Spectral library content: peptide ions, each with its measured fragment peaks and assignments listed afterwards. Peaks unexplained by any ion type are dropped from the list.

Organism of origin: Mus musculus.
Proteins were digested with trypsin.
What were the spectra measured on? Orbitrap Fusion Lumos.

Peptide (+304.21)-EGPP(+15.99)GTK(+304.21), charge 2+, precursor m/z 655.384
mz[305.214]=70 = tag ion
mz[406.261]=42 = a1
mz[434.256]=94 = b1
mz[451.319]=63 = y1
mz[463.284]=100 = a2
mz[491.277]=54 = b2
mz[552.366]=16 = y2
mz[588.330]=18 = b3
mz[591.377]=7 = y3-H2O
mz[609.387]=17 = y3
mz[722.435]=71 = y4
mz[758.398]=12 = b5
mz[801.477]=9 = y5-H2O
mz[819.488]=76 = y5
mz[831.451]=8 = a6
mz[858.500]=7 = y6-H2O
mz[859.446]=13 = b6
mz[876.509]=79 = y6
Conf.: fairly high, 90%

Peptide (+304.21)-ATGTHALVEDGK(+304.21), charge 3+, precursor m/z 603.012
mz[110.071]=78 = H immonium
mz[209.103]=5 = internal HA
mz[305.214]=32 = tag ion
mz[348.256]=4 = a1
mz[376.251]=13 = b1
mz[451.319]=43 = y1
mz[477.298]=5 = b2
mz[478.777]=6 = b7^2
mz[508.340]=27 = y2
mz[534.320]=15 = b3
mz[607.374]=20 = a4
mz[617.356]=27 = b4-H2O
mz[623.367]=16 = y3
mz[635.367]=100 = b4
mz[734.399]=3 = y4-H2O
mz[744.430]=50 = a5
mz[752.409]=18 = y4
mz[754.415]=24 = b5-H2O
mz[772.425]=97 = b5
mz[815.466]=12 = a6
mz[843.463]=54 = b6
mz[851.477]=12 = y5
mz[964.562]=5 = y6
Conf.: high, 99%

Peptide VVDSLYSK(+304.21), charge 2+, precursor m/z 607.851
mz[136.075]=29 = Y immonium
mz[171.148]=74 = a2
mz[199.143]=46 = b2
mz[284.123]=22 = internal VDS-H2O
mz[298.138]=33 = internal DSL-H2O
mz[302.134]=14 = internal VDS
mz[305.213]=52 = tag ion
mz[314.170]=20 = b3
mz[316.150]=12 = internal DSL
mz[383.191]=16 = b4-H2O
mz[401.202]=14 = b4
mz[434.290]=6 = y1-NH3
mz[451.319]=100 = y1
mz[538.351]=100 = y2
mz[683.400]=6 = y3-H2O
mz[701.414]=57 = y3
mz[814.498]=7 = y4
mz[1016.561]=6 = y6
Conf.: high, 99%

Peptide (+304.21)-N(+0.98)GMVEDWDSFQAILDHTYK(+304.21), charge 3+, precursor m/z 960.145
mz[110.071]=32 = H immonium
mz[120.080]=52 = F immonium
mz[136.075]=29 = Y immonium
mz[159.091]=38 = W immonium
mz[305.214]=42 = tag ion
mz[420.241]=64 = b1
mz[451.319]=100 = y1
mz[477.262]=8 = b2
mz[608.302]=33 = b3
mz[614.382]=44 = y2
mz[707.371]=16 = b4
mz[715.430]=34 = y3
mz[836.414]=34 = b5
mz[951.438]=91 = b6
mz[1080.596]=9 = y6
mz[1252.543]=9 = b8
Conf.: high, 99%